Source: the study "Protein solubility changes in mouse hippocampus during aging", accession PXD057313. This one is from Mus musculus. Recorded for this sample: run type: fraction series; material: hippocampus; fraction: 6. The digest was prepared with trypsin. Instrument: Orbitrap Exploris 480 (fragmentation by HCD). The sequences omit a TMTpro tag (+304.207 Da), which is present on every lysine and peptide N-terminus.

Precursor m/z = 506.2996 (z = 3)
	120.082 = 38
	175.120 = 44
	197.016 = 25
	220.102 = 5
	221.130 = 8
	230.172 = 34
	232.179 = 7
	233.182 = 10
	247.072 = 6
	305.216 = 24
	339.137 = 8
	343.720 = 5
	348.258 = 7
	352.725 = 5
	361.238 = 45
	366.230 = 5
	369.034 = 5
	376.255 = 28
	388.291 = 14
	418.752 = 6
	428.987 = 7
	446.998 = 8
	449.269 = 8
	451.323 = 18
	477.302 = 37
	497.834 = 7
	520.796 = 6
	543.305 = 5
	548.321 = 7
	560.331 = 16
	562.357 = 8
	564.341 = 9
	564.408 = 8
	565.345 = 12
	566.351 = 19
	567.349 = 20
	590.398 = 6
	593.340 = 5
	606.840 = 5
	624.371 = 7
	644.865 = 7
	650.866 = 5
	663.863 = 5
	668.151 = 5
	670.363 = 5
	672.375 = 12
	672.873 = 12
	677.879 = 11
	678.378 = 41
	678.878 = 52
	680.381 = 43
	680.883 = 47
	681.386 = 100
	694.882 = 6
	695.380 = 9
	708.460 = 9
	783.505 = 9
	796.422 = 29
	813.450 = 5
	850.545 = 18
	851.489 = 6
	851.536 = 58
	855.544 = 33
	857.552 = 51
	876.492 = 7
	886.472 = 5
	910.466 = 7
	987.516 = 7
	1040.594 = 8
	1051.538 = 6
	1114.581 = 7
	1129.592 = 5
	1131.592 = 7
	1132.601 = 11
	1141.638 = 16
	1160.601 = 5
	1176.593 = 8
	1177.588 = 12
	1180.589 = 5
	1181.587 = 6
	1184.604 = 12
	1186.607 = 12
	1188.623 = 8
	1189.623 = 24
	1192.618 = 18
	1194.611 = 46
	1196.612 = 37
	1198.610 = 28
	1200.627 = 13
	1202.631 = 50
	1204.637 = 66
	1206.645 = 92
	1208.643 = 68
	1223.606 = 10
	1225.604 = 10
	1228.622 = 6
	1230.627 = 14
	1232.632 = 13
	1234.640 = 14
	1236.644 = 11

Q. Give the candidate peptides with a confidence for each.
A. ATFGDNKR [very high]

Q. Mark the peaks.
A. 361.238 = y3++; 175.120 = y1; 120.082 = imm. F; 477.302 = b2; 796.422 = b5; 376.255 = b1; 305.216 = intact tag; 1141.638 = y7; 1040.594 = y6; 348.258 = a1; 624.371 = b3; 876.492 = y5-NH3; 910.466 = b6; 590.398 = y2-NH3; 418.752 = y4++; 520.796 = y6++; 352.725 = y3-NH3++

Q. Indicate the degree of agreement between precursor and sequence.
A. The calculated m/z is 506.2958, so the error is +7.6 ppm.

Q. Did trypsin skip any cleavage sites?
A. Yes, 1; the enzyme did not cut after K7.